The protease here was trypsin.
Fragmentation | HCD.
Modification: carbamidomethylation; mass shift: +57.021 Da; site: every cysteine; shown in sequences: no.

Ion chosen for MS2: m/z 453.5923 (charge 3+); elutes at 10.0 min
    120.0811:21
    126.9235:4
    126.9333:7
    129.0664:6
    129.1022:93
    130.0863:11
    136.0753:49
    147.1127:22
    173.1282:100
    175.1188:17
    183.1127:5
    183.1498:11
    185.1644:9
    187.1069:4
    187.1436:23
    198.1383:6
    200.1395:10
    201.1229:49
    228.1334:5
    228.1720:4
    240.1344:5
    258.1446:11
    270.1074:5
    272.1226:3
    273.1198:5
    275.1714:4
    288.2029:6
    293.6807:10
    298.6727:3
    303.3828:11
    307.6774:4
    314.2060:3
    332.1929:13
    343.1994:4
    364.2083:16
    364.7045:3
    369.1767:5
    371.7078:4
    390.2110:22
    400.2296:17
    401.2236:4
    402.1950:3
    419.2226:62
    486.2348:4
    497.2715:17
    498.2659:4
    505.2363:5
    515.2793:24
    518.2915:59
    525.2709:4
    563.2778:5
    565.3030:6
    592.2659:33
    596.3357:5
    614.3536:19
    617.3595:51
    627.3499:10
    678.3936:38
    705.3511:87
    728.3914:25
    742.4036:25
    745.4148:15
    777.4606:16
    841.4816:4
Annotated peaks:
- y1-H2O, 129.10
- y4, 419.22
- y5, 518.29
- y6, 617.36
- b7, 742.40
- y7-NH3, 728.39
- b5, 515.28
- y1, 147.11
- b6, 614.35
- b5-H2O, 497.27
- y7-H2O^2+, 364.21
- y7, 745.41
- y3, 332.19
- y1-NH3, 130.09
- b5^2+, 258.14
- int SGQ, 273.12
- b6-H2O, 596.34
- b8, 841.48
- b6^2+, 307.68
- b2, 228.17
- y2, 275.17
- b7^2+, 371.71
- b3, 343.20
- y7-NH3^2+, 364.70
- b6-H2O^2+, 298.67
- y4-NH3, 402.20
Ranked matches:
1. VKDATVQVVSGQK [confident]
Modifications: none
Elemental formula: C58H103N17O20
Monoisotopic mass: 1357.7565 Da
Error: -1.1 ppm
Matched intensity: 45%
Bond coverage: 10 of 12